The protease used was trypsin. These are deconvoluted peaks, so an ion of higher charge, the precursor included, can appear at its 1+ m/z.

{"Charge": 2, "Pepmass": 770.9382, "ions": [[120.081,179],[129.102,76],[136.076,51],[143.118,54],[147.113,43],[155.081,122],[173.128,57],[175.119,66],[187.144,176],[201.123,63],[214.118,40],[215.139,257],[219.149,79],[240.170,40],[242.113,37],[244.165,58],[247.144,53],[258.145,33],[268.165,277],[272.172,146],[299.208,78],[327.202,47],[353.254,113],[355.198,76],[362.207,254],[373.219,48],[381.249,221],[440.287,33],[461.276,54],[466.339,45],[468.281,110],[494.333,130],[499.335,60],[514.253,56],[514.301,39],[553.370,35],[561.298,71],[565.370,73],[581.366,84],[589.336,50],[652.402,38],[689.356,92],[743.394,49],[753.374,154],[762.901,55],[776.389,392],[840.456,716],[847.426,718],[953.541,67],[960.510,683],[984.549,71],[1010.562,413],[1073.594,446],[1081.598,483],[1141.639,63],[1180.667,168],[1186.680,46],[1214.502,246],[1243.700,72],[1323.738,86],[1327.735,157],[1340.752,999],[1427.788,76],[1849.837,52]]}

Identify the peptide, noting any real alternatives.
ISPGLLLASQTSTPR (99%)

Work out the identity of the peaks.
{"y1": 175.119, "y2": 272.172, "y3": 373.219, "y5": 561.298, "y6": 689.356, "y7": 776.389, "y8": 847.426, "y9": 960.510, "y10": 1073.594, "y11": 1186.680, "y12": 1243.700, "y13": 1340.752, "y14": 1427.788, "b2": 201.123, "b4": 355.198, "b5": 468.281, "b6": 581.366, "y13-NH3": 1323.738, "a2": 173.128, "a4": 327.202, "a5": 440.287, "a6": 553.370, "int PG": 155.081, "int SPG": 242.113, "int PGL": 268.165, "int PGLL": 381.249, "int PGLLL": 494.333, "int PGLLLA": 565.370}

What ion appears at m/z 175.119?
The ion observed at m/z 175.119 is y1. It represents the last residue (R), charge 1+.

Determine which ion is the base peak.
The peak at m/z 1340.752 is y13: the last 13 residues (PGLLLASQTSTPR), charge 1+.